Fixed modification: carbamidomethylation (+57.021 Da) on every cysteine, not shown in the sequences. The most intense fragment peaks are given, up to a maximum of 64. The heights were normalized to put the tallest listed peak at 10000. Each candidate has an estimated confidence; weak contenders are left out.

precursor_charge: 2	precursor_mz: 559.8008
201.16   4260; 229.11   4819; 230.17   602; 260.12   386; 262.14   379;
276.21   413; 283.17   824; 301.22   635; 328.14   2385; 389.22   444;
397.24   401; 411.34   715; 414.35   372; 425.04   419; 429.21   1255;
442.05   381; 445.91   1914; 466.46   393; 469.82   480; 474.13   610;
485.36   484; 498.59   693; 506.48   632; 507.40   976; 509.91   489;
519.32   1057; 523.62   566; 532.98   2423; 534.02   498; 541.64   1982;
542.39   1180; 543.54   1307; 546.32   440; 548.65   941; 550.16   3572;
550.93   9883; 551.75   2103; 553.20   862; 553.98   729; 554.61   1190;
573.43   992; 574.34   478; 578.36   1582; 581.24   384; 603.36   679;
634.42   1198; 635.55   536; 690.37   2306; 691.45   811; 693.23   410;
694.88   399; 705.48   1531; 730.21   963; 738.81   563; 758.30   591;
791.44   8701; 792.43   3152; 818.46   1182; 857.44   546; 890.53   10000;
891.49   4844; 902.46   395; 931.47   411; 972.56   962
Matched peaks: 276.21 (y2), 389.22 (y3), 603.36 (y5), 690.37 (y6), 791.44 (y7), 890.53 (y8), 445.91 (y8++), 229.11 (b2), 328.14 (b3), 429.21 (b4), 972.56 (b9), 411.34 (b4-H2O), 201.16 (a2), 550.93 (parent-H2O++), 691.45 (y6 isotope), 792.43 (y7 isotope), 891.49 (y8 isotope)
Ranking: {"DIVTSDVIEK": 0.99}
Chemical formula: C48H83N11O19
Theoretical neutral mass: 1117.5867 Da
Precursor mass error: +0.3 ppm
Matched intensity: 59%
Cleavages seen: 7 of 9
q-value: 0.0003
Neutral mass: 1117.587 Da
Stretches of unproven order: D1-I2, D6-V7

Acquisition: The material is from Eubacterium limosum. Conditions of this sample: strain: ATCC 8486; genome: CP019962.1; material: cells; treatment: gamma-butyrobetaine as growth substrate; dose: 50 mM; medium: defined anaerobic low salt medium. Enzymatic digestion was performed using trypsin. Instrument for these spectra: Orbitrap Fusion. Fragment m/z values are accurate only to about 0.5.